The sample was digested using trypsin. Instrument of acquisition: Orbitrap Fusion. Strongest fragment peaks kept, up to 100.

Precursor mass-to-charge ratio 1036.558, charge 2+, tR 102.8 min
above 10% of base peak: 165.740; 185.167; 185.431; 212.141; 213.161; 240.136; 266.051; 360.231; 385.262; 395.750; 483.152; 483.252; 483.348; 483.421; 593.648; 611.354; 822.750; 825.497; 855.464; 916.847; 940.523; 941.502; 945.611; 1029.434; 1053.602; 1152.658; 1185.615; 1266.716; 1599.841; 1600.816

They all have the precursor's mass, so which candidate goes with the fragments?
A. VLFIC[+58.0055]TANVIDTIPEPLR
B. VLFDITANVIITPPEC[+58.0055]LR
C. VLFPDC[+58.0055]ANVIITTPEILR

A, which is VLFIC[+58.0055]TANVIDTIPEPLR. Matched fragment ions of the b and y series: 9 for A, 2 for B and 2 for C.

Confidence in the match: confident
Ion assignments: {"385.262": "y3 +PLR", "611.354": "y5 +PE", "825.497": "y7 +TI", "940.523": "y8 +D", "1053.602": "y9 +I", "1152.658": "y10 +V", "1266.716": "y11 +N", "1599.841": "y14 +C[+58.0055]TA", "213.161": "b2 +VL", "360.231": "b3 +F", "185.167": "a2"}